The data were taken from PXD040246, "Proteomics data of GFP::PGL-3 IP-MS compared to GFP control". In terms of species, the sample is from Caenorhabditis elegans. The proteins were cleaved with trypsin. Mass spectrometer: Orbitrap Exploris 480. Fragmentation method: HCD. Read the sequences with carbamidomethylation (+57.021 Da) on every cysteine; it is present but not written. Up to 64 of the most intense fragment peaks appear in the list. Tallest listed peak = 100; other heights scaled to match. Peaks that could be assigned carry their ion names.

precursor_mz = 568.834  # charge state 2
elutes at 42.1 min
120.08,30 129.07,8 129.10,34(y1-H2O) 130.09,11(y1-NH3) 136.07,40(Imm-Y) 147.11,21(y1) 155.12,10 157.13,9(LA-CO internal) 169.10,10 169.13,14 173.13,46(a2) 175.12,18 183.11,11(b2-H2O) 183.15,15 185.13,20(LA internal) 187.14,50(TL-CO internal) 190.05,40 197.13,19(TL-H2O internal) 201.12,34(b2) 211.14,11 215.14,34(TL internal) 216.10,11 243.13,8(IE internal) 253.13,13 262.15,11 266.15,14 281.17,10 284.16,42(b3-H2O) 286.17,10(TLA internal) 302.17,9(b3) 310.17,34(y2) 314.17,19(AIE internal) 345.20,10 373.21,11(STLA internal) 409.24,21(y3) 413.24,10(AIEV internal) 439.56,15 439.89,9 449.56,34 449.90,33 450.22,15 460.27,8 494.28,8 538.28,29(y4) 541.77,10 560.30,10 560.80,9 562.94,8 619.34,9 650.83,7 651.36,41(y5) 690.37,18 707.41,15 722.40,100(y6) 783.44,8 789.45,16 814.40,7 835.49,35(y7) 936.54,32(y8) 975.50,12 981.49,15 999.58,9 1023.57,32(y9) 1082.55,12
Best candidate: LSTLAIEVYK
Conf.: firm
Close rivals: n/a
Modifications: none | Calculated monoisotopic mass: 1135.6489 Da | Share of listed intensity explained: 60% | Backbone bonds with an ion: 9 of 9 | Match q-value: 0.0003 | Source protein: Cell division cycle protein 23 homolog (mat-3, Q19294) | Measured neutral mass: 1135.653 Da | Residues whose order the peaks leave open: none